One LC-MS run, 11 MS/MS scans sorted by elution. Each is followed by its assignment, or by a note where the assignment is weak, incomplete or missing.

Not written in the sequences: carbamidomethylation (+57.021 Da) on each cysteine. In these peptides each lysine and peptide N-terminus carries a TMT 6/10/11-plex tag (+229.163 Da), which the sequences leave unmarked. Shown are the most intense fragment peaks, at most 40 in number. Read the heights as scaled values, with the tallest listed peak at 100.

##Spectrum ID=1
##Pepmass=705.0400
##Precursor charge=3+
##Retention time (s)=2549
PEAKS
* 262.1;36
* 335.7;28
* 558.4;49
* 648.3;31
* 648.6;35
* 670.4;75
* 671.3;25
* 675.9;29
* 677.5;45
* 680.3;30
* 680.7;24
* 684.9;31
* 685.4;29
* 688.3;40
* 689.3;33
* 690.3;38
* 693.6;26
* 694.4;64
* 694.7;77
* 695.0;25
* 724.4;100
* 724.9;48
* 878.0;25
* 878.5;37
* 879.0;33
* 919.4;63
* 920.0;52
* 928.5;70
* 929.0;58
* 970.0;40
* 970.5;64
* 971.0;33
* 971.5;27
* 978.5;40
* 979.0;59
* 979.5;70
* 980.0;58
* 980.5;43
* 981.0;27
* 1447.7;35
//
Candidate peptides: {"EWGSHAQTSQIQSIRR": 0.90}
Elemental formula: C87[13C]4H146N29[15N]O28
Precursor neutral mass: 2112.098 Da
Explained peaks: 878.0: y15^2+ | 970.5: b15^2+

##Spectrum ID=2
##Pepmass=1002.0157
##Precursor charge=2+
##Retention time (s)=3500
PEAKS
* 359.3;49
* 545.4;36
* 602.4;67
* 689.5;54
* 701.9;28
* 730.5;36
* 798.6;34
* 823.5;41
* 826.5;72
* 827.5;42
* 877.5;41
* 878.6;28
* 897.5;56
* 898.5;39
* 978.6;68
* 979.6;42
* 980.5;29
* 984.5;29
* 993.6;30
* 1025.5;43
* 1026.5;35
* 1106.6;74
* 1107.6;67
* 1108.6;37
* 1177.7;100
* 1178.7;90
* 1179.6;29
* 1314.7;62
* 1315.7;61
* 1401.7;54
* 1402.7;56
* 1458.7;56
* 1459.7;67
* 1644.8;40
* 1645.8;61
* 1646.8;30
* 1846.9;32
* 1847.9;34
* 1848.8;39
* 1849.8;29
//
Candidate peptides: {"EWGSHAQTFQVQSIR": 0.99}
Elemental formula: C86[13C]4H136N25[15N]O26
Precursor neutral mass: 2002.017 Da
Explained peaks: 602.4: y5 | 730.5: y6 | 877.5: y7 | 978.6: y8 | 1106.6: y9 | 1177.7: y10 | 1314.7: y11 | 1458.7: y13 | 1644.8: y14 | 359.3: b1 | 545.4: b2 | 689.5: b4 | 826.5: b5 | 897.5: b6 | 1025.5: b7 | 1401.7: y12 or b10 | 827.5: b5 13C | 878.6: y7 13C | 898.5: b6 13C | 979.6: y8 13C | 1026.5: b7 13C | 1178.7: y10 13C | 1315.7: y11 13C

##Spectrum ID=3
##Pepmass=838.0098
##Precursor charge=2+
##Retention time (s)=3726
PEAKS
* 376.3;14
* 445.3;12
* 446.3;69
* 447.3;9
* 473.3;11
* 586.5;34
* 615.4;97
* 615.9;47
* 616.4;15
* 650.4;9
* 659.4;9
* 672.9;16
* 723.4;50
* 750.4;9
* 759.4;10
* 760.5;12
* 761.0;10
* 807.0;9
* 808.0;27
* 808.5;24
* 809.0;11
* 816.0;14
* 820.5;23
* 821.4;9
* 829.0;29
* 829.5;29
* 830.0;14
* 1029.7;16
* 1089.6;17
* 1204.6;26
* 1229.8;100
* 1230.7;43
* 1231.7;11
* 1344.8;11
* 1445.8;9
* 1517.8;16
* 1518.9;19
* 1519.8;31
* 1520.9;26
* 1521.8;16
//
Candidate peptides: {"TDSLSSLRPIK": 0.99}
Elemental formula: C68[13C]8H133N17[15N]2O22
Precursor neutral mass: 1674.005 Da
Explained peaks: 376.3: y1 | 586.5: y3 | 1029.7: y7 | 1229.8: y9 | 615.4: y9^2+ | 1344.8: y10 | 672.9: y10^2+ | 446.3: b2 | 820.5: b6 | 1089.6: b8 | 650.4: b10^2+ | 829.0: prec-18^2+ | 447.3: b2 13C | 821.4: b6 13C | 1230.7: y9 13C

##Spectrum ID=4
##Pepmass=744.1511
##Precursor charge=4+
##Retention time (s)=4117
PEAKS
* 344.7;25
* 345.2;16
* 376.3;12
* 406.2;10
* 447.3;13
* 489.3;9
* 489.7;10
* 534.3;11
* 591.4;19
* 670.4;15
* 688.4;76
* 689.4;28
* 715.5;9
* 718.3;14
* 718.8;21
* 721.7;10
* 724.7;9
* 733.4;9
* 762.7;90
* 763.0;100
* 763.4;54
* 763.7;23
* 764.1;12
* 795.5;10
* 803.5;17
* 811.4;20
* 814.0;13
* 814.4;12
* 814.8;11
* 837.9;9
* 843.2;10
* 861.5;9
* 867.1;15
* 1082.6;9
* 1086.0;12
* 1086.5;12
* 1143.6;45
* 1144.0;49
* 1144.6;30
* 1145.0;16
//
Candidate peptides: {"EISHDPSLKPWTASYDPGSAK": 0.99}
Elemental formula: C126[13C]12H212N29[15N]3O40
Precursor neutral mass: 2972.575 Da
Explained peaks: 376.3: y1 | 447.3: y2 | 534.3: y3 | 591.4: y4 | 688.4: y5 | 344.7: y5^2+ | 803.5: y6 | 1082.6: y16^2+ | 811.4: b5 | 406.2: b5^2+ | 733.4: b9^2+ | 1086.0: b15^2+ | 1144.0: b16^2+ | 763.0: b16^3+ | 814.4: b18^3+ | 670.4: y5-18 or b14^3+ | 724.7: b15^3+ or b9-18^2+ | 689.4: y5 13C

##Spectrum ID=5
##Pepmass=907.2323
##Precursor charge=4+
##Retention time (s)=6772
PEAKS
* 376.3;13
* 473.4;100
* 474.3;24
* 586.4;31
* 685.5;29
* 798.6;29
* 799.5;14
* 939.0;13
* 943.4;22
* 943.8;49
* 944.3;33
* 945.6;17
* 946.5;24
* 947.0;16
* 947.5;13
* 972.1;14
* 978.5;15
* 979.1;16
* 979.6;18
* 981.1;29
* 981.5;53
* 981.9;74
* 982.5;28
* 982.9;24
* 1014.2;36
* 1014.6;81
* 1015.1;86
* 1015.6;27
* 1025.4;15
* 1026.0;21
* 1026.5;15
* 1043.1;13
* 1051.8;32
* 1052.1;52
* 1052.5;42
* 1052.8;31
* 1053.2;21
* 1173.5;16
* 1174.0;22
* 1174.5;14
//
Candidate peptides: {"IIYEDDQCLAFHDISPQAPTHFLVIPK": 0.90}
Elemental formula: C162[13C]8H259N37[15N]2O46S
Precursor neutral mass: 3624.900 Da
Explained peaks: 376.3: y1 | 473.4: y2 | 586.4: y3 | 685.5: y4 | 798.6: y5 | 945.6: y6 | 946.5: y15^2+ | 1015.1: y16^2+ | 978.5: b6 | 981.9: b14^2+ | 1026.0: b15^2+ | 1174.0: b18^2+ | 943.8: b22^3+ | 981.5: b23^3+ | 1014.2: b24^3+ | 1052.1: b25^3+ | 474.3: y2 13C | 799.5: y5 13C

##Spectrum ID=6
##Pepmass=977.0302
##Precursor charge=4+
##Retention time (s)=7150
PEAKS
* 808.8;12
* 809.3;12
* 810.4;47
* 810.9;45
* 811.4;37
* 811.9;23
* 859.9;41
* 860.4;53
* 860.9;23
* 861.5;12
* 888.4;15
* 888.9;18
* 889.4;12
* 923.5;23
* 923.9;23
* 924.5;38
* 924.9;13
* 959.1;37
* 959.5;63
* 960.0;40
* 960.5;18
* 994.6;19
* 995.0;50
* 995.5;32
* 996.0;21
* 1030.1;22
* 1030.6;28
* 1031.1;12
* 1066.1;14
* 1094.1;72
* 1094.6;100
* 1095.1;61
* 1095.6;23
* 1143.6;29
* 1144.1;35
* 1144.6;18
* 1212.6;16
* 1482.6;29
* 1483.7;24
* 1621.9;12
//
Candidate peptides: {"MGYAAEAPYDAIHVGAAAPVVPQALIDQLKPGGR": 0.90}
Elemental formula: C171[13C]8H284N44[15N]2O49S
Precursor neutral mass: 3904.092 Da
Explained peaks: 1212.6: y9 | 1621.9: y13 | 994.6: y17^2+ | 1030.6: y18^2+ | 1066.1: y19^2+ | 1094.6: y20^2+ | 1144.1: y21^2+ | 808.8: y22^3+ | 923.5: b7 | 1482.6: b12 | 810.4: b13^2+ | 860.4: b14^2+ | 888.4: b15^2+ | 923.9: b16^2+ | 959.5: b17^2+ | 1483.7: b12 13C

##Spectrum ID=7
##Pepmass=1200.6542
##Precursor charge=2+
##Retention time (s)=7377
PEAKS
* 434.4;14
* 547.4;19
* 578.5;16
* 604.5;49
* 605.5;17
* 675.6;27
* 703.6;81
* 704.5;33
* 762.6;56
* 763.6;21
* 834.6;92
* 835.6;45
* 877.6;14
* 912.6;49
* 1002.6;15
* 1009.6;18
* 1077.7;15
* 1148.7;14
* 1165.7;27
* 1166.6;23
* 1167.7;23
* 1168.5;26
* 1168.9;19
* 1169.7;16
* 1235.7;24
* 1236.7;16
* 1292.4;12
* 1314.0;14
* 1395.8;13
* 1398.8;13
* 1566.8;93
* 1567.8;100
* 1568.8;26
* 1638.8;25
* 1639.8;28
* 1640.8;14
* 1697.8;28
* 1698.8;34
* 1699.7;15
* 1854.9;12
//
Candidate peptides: {"GFLGVMPAYSAAEDALTTK": 0.90}
Elemental formula: C103[13C]8H176N22[15N]2O32S
Precursor neutral mass: 2399.294 Da
Explained peaks: 578.5: y3 | 762.6: y5 | 877.6: y6 | 1077.7: y8 | 1148.7: y9 | 1235.7: y10 | 1398.8: y11 | 1566.8: y13 | 1697.8: y14 | 434.4: b2 | 547.4: b3 | 604.5: b4 | 703.6: b5 | 834.6: b6 | 1002.6: b8 | 1165.7: b9 | 1638.8: b14 | 675.6: a5 | 605.5: b4 13C | 704.5: b5 13C | 763.6: y5 13C | 835.6: b6 13C | 1166.6: b9 13C | 1236.7: y10 13C | 1567.8: y13 13C | 1639.8: b14 13C | 1698.8: y14 13C

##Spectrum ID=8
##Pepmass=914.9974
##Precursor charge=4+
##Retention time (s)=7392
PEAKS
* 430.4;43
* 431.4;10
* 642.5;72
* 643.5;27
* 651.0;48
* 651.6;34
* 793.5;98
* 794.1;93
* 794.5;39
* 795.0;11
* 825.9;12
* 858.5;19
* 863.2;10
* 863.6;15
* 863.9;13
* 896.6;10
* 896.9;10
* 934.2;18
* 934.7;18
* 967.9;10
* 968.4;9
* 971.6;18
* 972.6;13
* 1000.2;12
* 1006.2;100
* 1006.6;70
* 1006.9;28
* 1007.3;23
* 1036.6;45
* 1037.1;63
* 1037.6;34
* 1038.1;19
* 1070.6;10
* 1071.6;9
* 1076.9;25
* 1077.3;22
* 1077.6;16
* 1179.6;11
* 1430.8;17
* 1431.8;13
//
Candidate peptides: {"NRPTSITWDGLDPGKLYTLVLTDPDAPSR": 0.90}
Elemental formula: C158[13C]8H264N40[15N]2O50
Precursor neutral mass: 3655.960 Da
Explained peaks: 430.4: y4 | 642.5: y6 | 858.5: y8 | 971.6: y9 | 1070.6: y10 | 1036.6: y17^2+ | 1179.6: y20^2+ | 651.0: b9^2+ | 793.5: b12^2+ | 825.9: b18^3+ | 863.6: b19^3+ | 896.6: b20^3+ | 934.2: b21^3+ | 967.9: b22^3+ | 1006.2: b23^3+ | 1076.9: b25^3+ | 1430.8: y13-17 | 431.4: y4 13C | 643.5: y6 13C | 972.6: y9 13C | 1431.8: y13-17 13C

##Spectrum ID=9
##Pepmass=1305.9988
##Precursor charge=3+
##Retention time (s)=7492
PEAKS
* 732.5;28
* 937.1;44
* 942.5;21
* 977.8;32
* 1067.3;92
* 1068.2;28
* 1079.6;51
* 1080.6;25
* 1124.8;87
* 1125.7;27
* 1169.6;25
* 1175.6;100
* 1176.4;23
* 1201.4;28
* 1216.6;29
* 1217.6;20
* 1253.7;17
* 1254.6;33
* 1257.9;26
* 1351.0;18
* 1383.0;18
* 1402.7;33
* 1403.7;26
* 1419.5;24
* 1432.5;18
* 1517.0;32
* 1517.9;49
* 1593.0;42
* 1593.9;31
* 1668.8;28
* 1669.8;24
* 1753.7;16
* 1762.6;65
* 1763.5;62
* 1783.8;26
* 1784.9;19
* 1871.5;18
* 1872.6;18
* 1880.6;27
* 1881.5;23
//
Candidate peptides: {"YPIEHGIITNWDDMEKIWHHTFYNELR": 0.90}
Elemental formula: C176[13C]8H265N43[15N]2O48S
Precursor neutral mass: 3914.975 Da
Explained peaks: 942.5: y7 | 1079.6: y8 | 1216.6: y9 | 1402.7: y10 | 937.1: y12^2+ | 1067.3: y14^2+ | 1124.8: y15^2+ | 1383.0: y19^2+ | 1593.0: y23^2+ | 1762.6: y26^2+ | 1175.6: y26^3+ | 732.5: b4 | 1253.7: b9 | 1668.8: b12 | 1783.8: b13 | 1201.4: b16^2+ | 1257.9: b17^2+ | 1351.0: b18^2+ | 1419.5: b19^2+ | 1871.5: b26^2+ | 1753.7: y26-18^2+ | 1080.6: y8 13C | 1217.6: y9 13C | 1403.7: y10 13C | 1669.8: b12 13C | 1784.9: b13 13C

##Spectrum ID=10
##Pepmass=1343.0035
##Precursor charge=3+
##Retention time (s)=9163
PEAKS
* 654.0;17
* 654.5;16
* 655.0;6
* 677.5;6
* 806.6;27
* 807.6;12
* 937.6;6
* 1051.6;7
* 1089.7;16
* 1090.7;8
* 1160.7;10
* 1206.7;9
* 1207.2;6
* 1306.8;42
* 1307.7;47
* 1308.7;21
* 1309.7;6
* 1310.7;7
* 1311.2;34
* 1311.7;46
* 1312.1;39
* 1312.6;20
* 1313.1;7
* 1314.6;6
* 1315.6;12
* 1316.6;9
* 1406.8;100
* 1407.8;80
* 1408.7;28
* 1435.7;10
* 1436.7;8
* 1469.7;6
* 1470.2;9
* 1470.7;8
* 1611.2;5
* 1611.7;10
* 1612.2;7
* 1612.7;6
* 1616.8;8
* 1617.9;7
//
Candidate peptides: {"IGYNPDTVAFVPISGWNGDDMLEPSANMPWFK": 0.80}
Precursor neutral mass: 4025.989 Da
Explained peaks: 806.6: y4 | 937.6: y5 | 1051.6: y6 | 1306.8: y9 | 654.0: y9^2+ | 1435.7: y10 | 1311.2: y21^2+ | 1470.2: y24^2+ | 677.5: b4 | 1089.7: b8 | 1160.7: b9 | 1307.7: b10 | 1406.8: b11 | 1616.8: b13 | 1611.7: b28^2+ | 807.6: y4 13C | 1090.7: b8 13C | 1308.7: b10 13C | 1407.8: b11 13C | 1436.7: y10 13C | 1617.9: b13 13C

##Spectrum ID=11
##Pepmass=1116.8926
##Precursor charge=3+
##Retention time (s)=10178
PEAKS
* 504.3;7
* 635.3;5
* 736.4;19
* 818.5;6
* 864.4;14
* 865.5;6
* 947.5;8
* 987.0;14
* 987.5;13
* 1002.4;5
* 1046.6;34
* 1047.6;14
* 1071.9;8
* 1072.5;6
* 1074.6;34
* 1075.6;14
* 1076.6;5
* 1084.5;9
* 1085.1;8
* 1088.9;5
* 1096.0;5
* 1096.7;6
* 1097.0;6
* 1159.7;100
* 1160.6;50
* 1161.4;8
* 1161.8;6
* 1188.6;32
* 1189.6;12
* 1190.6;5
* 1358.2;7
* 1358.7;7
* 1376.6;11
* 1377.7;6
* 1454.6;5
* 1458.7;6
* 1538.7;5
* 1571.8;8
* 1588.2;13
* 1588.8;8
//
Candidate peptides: {"AFADALEVIPMALAENSGMNPIQTMTEVR": 0.99}
Elemental formula: C142[13C]4H239N36[15N]O46S3
Precursor neutral mass: 3347.656 Da
Explained peaks: 504.3: y4 | 635.3: y5 | 736.4: y6 | 864.4: y7 | 1074.6: y9 | 1188.6: y10 | 1376.6: y12 | 1358.2: y25^2+ | 818.5: b6 | 947.5: b7 | 1046.6: b8 | 1159.7: b9 | 1458.7: b12 | 1571.8: b13 | 987.0: b17^2+ | 1588.2: b28^2+ | 865.5: y7 13C | 1047.6: b8 13C | 1075.6: y9 13C | 1160.6: b9 13C | 1189.6: y10 13C | 1377.7: y12 13C

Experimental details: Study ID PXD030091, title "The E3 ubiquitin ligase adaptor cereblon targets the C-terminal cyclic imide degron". Species listed for the study: Homo sapiens and Bos taurus. S-trap cleanup and on-trap trypsin digestion (47 °C, 1 h); TMT isobaric labelling quenched with Tris; high-pH reversed-phase fractionation quenched with formic acid; LC-MS/MS on Orbitrap Fusion Lumos. The enzyme used for digestion was trypsin. Acquisition details: instrument Orbitrap Fusion Lumos, fragmentation CID. The fragment scans are low resolution (about ±0.5 m/z).